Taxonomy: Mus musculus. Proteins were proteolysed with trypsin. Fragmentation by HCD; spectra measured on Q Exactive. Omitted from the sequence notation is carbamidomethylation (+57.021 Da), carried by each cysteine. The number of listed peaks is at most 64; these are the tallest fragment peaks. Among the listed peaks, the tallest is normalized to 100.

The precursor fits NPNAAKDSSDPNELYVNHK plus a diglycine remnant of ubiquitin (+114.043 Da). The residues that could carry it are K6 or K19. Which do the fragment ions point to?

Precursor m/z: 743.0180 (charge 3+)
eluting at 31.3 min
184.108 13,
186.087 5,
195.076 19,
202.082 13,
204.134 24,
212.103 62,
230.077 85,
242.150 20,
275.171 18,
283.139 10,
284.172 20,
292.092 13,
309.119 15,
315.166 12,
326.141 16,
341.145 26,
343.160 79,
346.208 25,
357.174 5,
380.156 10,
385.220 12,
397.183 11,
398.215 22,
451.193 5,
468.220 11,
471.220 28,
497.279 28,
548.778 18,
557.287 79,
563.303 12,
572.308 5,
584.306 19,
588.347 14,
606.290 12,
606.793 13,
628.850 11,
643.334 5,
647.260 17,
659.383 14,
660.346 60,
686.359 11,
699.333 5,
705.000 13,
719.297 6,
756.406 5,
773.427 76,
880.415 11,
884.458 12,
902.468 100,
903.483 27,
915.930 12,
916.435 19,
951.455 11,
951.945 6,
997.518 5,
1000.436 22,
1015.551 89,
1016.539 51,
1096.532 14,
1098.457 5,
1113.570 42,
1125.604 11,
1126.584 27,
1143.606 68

The site that agrees with y9^2 at 557.287, y6 at 773.427 and y7 at 902.468 is K6 and not K19. Result: site K6, NPNAAK[GG]DSSDPNELYVNHK.

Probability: 99%
Assignments:
m/z 184.108: a2
m/z 186.087: internal NA
m/z 195.076: b2-NH3
m/z 212.103: b2
m/z 283.139: internal PNA
m/z 284.172: y2
m/z 309.119: b3-NH3
m/z 326.141: b3
m/z 341.145: internal PNE
m/z 357.174: internal NEL
m/z 380.156: b4-NH3
m/z 385.220: internal AAK[GG]
m/z 397.183: b4
m/z 398.215: y3
m/z 451.193: b5-NH3
m/z 468.220: b5
m/z 497.279: y4
m/z 548.778: y9-NH3^2
m/z 557.287: y9^2
m/z 606.290: y10-NH3^2
m/z 606.793: y10-NH3^2 M+1
m/z 660.346: y5
m/z 705.000: y18^3
m/z 719.297: b13-NH3^2
m/z 756.406: y6-NH3
m/z 773.427: y6
m/z 880.415: y14^2
m/z 884.458: y7-H2O
m/z 902.468: y7
m/z 915.930: y15^2
m/z 916.435: y15^2 M+1
m/z 951.455: y16^2
m/z 1096.532: y9-NH3
m/z 1113.570: y9